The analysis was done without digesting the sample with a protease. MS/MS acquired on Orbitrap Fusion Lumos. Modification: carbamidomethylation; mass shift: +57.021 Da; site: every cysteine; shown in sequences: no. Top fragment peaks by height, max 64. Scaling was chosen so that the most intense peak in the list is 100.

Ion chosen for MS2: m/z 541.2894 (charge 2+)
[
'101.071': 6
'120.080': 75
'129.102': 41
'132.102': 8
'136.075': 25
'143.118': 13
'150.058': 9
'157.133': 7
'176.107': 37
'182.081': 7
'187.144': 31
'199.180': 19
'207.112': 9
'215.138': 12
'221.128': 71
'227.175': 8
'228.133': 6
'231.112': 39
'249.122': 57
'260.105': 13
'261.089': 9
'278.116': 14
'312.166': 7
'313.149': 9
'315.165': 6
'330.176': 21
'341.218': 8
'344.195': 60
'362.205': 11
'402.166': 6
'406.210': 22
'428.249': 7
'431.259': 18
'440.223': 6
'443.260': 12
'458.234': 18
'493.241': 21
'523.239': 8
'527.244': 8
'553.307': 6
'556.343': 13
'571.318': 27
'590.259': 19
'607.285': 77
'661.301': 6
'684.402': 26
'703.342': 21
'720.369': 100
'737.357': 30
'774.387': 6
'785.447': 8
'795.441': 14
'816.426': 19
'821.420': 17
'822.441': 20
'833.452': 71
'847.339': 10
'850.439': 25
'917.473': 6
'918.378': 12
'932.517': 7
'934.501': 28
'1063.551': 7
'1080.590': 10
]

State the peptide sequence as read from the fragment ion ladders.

Precursor: m/z 541.2894; charge: 2+; neutral mass: 1080.564 Da.

y series, C-terminal residue first, counted from water plus a proton (19.018):
y1 150.058: +131.040 = M
y2 278.116: +128.058 = Q
y3 406.210: +128.094 = K
y4 493.241: +87.031 = S
y5 607.285: +114.044 = N
y6 720.369: +113.084 = L/I
y7 833.452: +113.083 = L/I
y8 934.501: +101.049 = T
Spacing between the final y ion and MH+: 147.07 = F

Stepping through the b ions from the N-terminus, beginning from a proton (1.007):
b2 249.122: +248.115 = possibly F + T
b3 362.205: +113.083 = L/I
b? 932.517: +570.312 = an unread stretch
From the last b ion to the whole peptide (MH+, less water): 131.04 = M

Match: FTIINSKQM, calculated mass 1080.564 Da. The mass differences alone cannot distinguish L from I.

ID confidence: firm
Annotation:
  101.071 immonium Q
  120.080 immonium F
  150.058 y1
  187.144 internal TI-CO
  199.180 internal II-CO
  215.138 internal TI
  221.128 a2
  227.175 internal II
  228.133 internal IN
  231.112 b2-H2O
  249.122 b2
  260.105 y2-H2O
  261.089 y2-NH3
  278.116 y2
  312.166 internal NSK-H2O
  315.165 internal INS
  330.176 internal NSK
  341.218 internal IIN
  344.195 b3-H2O
  362.205 b3
  406.210 y3
  428.249 internal IINS
  443.260 internal INSK
  458.234 internal NSKQ
  493.241 y4
  571.318 b5-H2O
  590.259 y5-NH3
  607.285 y5
  703.342 y6-NH3
  720.369 y6
  816.426 y7-NH3
  833.452 y7
  917.473 y8-NH3
  932.517 b8
  934.501 y8